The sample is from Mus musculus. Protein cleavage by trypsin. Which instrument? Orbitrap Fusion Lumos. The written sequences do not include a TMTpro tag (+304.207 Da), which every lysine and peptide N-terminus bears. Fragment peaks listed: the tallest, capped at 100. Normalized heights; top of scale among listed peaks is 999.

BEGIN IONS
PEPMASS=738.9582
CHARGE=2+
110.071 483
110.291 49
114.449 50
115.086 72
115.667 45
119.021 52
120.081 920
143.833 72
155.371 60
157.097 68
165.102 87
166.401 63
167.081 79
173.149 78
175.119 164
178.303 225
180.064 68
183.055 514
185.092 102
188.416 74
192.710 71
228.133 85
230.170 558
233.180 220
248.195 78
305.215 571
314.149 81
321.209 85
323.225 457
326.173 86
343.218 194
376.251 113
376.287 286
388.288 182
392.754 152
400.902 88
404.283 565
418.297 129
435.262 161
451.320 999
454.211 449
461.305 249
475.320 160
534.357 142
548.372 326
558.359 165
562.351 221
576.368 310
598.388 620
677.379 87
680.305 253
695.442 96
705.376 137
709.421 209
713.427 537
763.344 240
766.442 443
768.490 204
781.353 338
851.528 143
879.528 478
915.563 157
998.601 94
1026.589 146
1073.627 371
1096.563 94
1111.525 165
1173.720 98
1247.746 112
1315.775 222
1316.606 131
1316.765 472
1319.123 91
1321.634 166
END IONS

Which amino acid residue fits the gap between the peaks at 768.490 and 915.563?
With a residue mass of 147.068, phenylalanine (F) matches the gap of 147.073.

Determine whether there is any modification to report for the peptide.
None to report.

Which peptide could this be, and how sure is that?
VGTFGIFK - confident

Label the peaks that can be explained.
120.08: Imm-F; 305.22: whole tag; 376.29: a1; 404.28: b1; 451.32: y1; 461.31: b2; 534.36: a3; 562.35: b3; 598.39: y2; 709.42: b4; 766.44: b5; 768.49: y4; 851.53: a6; 879.53: b6; 915.56: y5; 998.60: y6-H2O; 1026.59: b7; 1073.63: y7

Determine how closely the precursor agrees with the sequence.
The expected m/z is 738.9571, making the error +1.4 ppm.

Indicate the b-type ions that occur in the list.
b1, b2, b3, b4, b5, b6 and b7.